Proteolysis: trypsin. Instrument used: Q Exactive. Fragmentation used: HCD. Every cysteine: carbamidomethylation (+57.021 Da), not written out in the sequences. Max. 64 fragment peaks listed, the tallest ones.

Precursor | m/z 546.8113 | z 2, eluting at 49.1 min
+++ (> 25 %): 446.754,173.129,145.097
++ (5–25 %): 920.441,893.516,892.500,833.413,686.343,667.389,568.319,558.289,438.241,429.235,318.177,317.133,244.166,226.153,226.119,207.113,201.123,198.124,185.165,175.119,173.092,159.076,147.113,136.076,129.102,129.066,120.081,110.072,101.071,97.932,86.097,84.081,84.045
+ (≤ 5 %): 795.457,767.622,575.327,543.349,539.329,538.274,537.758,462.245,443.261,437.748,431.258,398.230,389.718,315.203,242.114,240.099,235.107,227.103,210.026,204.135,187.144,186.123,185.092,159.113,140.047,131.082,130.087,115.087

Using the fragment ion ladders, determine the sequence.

With m/z 546.8113 and charge 2+, the precursor has a neutral mass of 1091.608 Da.

Series: y; read from: C-terminus; start: water plus a proton (19.018):
y1 147.113: +128.095 = K
y2 204.135: +57.022 = G
y3 318.177: +114.042 = N
y4 431.258: +113.081 = L/I
y5 568.319: +137.061 = H
y6 667.389: +99.070 = V
y8 892.500: +225.111 = a gap, perhaps P + Q
Beyond the last y ion, up to the whole peptide (MH+): 200.12 = a gap, perhaps L/I + S, or T + V

Putting the steps together: [gap 200.12][gap 225.111]VHLNGK. This is not a full sequence. Read L as L or I.

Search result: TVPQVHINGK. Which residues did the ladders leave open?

The gap of 200.12 is TV, calculated 200.116.
The gap of 225.111 is PQ, calculated 225.111.
Peptide mass: 1091.609 Da (calculated).

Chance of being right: 99%
Peak identities: imm(Q-NH3) = 84.045; imm(K-NH3) = 84.081; imm(L/I) = 86.097; imm(Q) = 101.071; imm(H) = 110.072; y1-H2O = 129.102; y1-NH3 = 130.087; y1 = 147.113; a2 = 173.129; y2-H2O = 186.123; internal PQ-CO = 198.124; b2 = 201.123; y2 = 204.135; internal PQ = 226.119; y3 = 318.177; y7-NH3^2 = 389.718; y7^2 = 398.230; y4 = 431.258; y8-NH3^2 = 438.241; y8^2 = 446.754; internal PQVH = 462.245; y5 = 568.319; internal PQVHI = 575.327; y6 = 667.389; y8 = 892.500
Likely also present: TASFQDQAPK (2+), giving b2 = 173.092; y2 = 244.166; y3 = 315.203; y4 = 443.261; y5 = 558.289; y6 = 686.343; y7 = 833.413; y8 = 920.441